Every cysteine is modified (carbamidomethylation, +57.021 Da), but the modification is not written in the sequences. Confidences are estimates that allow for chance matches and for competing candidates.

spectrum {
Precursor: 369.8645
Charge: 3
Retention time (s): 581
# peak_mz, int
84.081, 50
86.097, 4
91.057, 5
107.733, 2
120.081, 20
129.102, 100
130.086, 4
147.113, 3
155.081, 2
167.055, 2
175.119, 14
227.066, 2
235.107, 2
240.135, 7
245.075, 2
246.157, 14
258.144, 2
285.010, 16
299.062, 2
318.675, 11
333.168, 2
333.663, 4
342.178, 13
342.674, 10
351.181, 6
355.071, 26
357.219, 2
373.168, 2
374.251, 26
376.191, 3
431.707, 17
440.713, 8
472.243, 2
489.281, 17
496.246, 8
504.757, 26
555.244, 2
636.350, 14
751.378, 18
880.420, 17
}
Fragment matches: {"y1 +R": 175.119, "y2 +A": 246.157, "y3 +K": 374.251, "y4 +D": 489.281, "y5 +F": 636.350, "y5^2": 318.675, "y6 +N[Deamidated]": 751.378, "y6^2": 376.191, "y7 +E": 880.420, "y7^2": 440.713, "y8^2 +K": 504.757, "b3 +VKE": 357.219, "b4 +N[Deamidated]": 472.243, "y7-18^2": 431.707, "y8-17^2": 496.246, "int. EN[Deamidated]-18": 227.066, "int. KE-18": 240.135, "int. EN[Deamidated]": 245.075, "int. KE": 258.144, "imm. K-17": 84.081, "imm. F": 120.081}
Putative IDs:
* VKEN[Deamidated]FDKAR | secure, 99%
Share of listed intensity explained: 57% | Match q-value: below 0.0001 | From protein: Retinol-binding protein 4 (RBP4, P02753) | Protein positions: 29-37 | Order not fixed by the main ion series: none

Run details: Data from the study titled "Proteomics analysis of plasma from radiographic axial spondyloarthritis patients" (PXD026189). Organism: Homo sapiens. Sample details: material: depleted plasma; treatment: adalimumab; clinical group: axial spondyloarthritis, responder. The digesting enzyme was trypsin. The measurements were made on Q Exactive HF.